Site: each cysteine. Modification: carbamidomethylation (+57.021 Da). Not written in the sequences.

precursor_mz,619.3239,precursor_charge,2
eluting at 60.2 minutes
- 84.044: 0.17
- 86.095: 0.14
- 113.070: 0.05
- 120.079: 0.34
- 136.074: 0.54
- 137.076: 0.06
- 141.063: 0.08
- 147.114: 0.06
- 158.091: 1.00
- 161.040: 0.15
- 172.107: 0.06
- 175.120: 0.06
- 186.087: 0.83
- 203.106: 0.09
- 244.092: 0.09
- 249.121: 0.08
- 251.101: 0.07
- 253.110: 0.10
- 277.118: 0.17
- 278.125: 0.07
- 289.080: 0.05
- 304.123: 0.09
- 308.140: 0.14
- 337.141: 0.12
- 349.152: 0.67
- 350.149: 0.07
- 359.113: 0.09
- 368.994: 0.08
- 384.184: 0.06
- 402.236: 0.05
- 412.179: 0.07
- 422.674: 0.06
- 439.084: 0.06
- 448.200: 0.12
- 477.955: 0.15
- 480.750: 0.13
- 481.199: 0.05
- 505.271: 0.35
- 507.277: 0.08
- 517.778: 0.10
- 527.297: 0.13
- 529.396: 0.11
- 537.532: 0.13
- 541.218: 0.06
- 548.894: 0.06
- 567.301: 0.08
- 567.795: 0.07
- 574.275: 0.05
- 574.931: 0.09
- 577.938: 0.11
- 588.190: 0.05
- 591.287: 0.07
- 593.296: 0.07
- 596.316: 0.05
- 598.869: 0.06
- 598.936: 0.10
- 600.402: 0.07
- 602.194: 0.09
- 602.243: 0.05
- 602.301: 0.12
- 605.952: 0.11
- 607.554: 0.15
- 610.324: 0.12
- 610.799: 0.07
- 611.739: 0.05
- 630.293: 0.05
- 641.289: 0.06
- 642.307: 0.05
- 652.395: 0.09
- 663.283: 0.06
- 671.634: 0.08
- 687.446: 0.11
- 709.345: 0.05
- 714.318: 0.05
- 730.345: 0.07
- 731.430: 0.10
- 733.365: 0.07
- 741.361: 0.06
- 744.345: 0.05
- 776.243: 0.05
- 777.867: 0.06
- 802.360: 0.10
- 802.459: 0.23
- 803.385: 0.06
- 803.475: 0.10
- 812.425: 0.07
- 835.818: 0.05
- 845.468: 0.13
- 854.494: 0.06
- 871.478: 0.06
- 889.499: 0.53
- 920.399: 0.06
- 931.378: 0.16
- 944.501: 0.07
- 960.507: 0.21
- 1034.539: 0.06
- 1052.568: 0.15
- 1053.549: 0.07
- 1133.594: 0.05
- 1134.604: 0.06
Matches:
- NAYSN[Deamidated]SLGGLIK: 98%
Mods: deamidation on N5
Calculated monoisotopic mass: 1236.6350 Da
Error: -1.4 ppm
Cleavages seen: 6 of 11
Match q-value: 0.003
From protein: Halocyanin (hcpH, I3R3R2)
Location: 102-113
Taxon: Haloferax mediterranei
Measured neutral mass: 1236.633 Da
Fragment matches: imm L/I (86.095), imm Y (136.074), imm Y isotope (137.076), y1 (147.114), a2 (158.091), b2 (186.087), b3 (349.152), y10-18(2+) (517.778), y6 (600.402), p-18(2+) (610.324), y7 (687.446), y8 (802.459), y9-18 (871.478), y9 (889.499), y10-18 (1034.539), y10 (1052.568)

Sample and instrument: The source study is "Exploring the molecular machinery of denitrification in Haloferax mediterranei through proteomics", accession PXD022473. This sample is of Haloferax mediterranei ATCC 33500 origin. Sample conditions: strain: R-4 (ATCC 33500); material: membrane fraction (detergent micelles); genotype: wild type; treatment: anaerobic with 50 mM nitrate (denitrifying); time: 6 days anaerobic incubation; medium: 20% salt water with 0.5% yeast extract; extract: Triton X-100 solubilised membrane proteins; method: reversed-phase peptide LC, positive ESI QTOF, Auto MS/MS. Proteins were cut into peptides with trypsin. Fragmentation technique: CID.